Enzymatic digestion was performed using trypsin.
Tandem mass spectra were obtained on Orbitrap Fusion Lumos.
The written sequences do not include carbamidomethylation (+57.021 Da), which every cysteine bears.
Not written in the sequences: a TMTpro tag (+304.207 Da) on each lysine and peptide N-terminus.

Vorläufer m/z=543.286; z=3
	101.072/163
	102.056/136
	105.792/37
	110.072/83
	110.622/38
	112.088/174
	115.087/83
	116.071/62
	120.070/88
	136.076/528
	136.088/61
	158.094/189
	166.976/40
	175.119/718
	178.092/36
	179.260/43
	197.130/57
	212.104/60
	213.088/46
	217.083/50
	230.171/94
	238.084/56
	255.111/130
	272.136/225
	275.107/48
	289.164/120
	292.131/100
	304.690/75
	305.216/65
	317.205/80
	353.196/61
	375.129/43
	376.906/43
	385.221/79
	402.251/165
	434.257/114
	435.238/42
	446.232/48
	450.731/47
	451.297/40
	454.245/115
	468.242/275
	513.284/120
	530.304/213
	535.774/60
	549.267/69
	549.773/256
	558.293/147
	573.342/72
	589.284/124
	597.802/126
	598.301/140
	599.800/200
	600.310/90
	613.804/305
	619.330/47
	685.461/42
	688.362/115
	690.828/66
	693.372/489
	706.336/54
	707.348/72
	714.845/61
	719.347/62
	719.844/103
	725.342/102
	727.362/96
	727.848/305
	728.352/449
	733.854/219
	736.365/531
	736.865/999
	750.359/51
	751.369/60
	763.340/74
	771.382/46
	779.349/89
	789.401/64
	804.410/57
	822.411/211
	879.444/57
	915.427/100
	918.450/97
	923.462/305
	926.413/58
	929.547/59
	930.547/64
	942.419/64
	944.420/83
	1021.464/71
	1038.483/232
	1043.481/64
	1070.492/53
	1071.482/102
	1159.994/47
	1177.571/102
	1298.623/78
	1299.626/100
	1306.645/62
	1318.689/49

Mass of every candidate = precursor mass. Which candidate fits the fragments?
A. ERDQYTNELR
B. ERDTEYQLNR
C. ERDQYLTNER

B. The b and y ion matches total 7 for A, 15 for B and 7 for C.

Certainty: 99%
Peak assignments: 175.119 y1; 136.076 immonium Y; 693.372 y5; 923.462 y7; 613.804 b7²⁺; 468.242 b5²⁺; 549.773 b6²⁺; 1038.483 y8; 272.136 y2-NH3; 530.304 y4; 822.411 y6; 158.094 y1-NH3; 112.088 immonium R-NH3; 402.251 y3; 101.072 immonium Q; 598.301 y9²⁺+i; 102.056 immonium E; 597.802 y9²⁺; 589.284 y9-NH3²⁺; 513.284 y4-NH3; 289.164 y2; 688.362 b3-NH3; 434.257 b1; 1177.571 y9-NH3; 292.131 YQ internal; 918.450 b5-NH3; 727.362 b9²⁺; 385.221 y3-NH3; 573.342 b2-NH3; 1021.464 y8-NH3; 305.216 intact tag; 789.401 b4-NH3; 353.196 b3²⁺; 804.410 y6-H2O; 217.083 DT internal